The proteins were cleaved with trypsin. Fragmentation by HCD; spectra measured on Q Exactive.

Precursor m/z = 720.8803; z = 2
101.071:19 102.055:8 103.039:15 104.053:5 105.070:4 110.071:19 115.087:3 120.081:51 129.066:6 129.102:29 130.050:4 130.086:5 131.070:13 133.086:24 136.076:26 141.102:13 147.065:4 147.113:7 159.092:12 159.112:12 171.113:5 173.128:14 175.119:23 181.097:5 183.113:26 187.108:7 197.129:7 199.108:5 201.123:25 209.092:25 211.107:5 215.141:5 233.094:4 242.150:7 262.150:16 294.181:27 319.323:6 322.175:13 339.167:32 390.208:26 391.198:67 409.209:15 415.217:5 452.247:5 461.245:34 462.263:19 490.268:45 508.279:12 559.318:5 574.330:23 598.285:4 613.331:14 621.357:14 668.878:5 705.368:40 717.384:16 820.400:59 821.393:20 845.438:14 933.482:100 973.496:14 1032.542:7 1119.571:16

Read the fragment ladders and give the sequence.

The precursor appears at m/z 720.8803 with charge 2+; its neutral mass is 1439.746 Da.

Here is the y series, read from the C-terminus and starting from water plus a proton (19.018):
y1 175.119: +156.101 = R
y2 262.150: +87.031 = S
y? 390.208: +128.058 = a gap that could be Q, or A + G
y? 461.245: +71.037 = A
y? 574.330: +113.085 = L/I
y? 705.368: +131.038 = M
y? 820.400: +115.032 = D
y? 933.482: +113.082 = L/I
y? 1032.542: +99.060 = V
y? 1119.571: +87.029 = S
From the last y ion up to MH+: 321.18 = a gap that this step does not resolve

b series, read from the N-terminus, starting from a proton (1.007):
b2 209.092: +208.085 = a gap that could be A + H
b3 322.175: +113.083 = L/I
b4 409.209: +87.034 = S
b5 508.279: +99.070 = V
b6 621.357: +113.078 = L/I

That gives [gap 208.085]LSVLDMLA[gap 128.058]SR; these steps do not settle the rest. Leu and Ile weigh the same, so both are written L.

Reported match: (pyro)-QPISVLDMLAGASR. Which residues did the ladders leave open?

Gap 208.085 -> (pyro)-QP (208.085)
Gap 128.058 -> GA (128.059)
Total: 1439.744 Da calculated, 1439.746 Da from the precursor.

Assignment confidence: 0.99
Interpreted peaks:
* 101.071 = Q immonium
* 104.053 = M immonium
* 129.066 = AG internal
* 159.112 = SV-CO internal
* 173.128 = IS-CO internal
* 175.119 = y_1
* 181.097 = a_2
* 183.113 = IS-H2O internal
* 187.108 = SV internal
* 201.123 = IS internal
* 209.092 = b_2
* 242.150 = LAG internal
* 262.150 = y_2
* 294.181 = a_3
* 322.175 = b_3
* 390.208 = y_4
* 391.198 = b_4-H2O
* 409.209 = b_4
* 415.217 = SVLD internal
* 461.245 = y_5
* 490.268 = b_5-H2O
* 508.279 = b_5
* 574.330 = y_6
* 621.357 = b_6
* 705.368 = y_7
* 820.400 = y_8
* 933.482 = y_9
* 1032.542 = y_10
* 1119.571 = y_11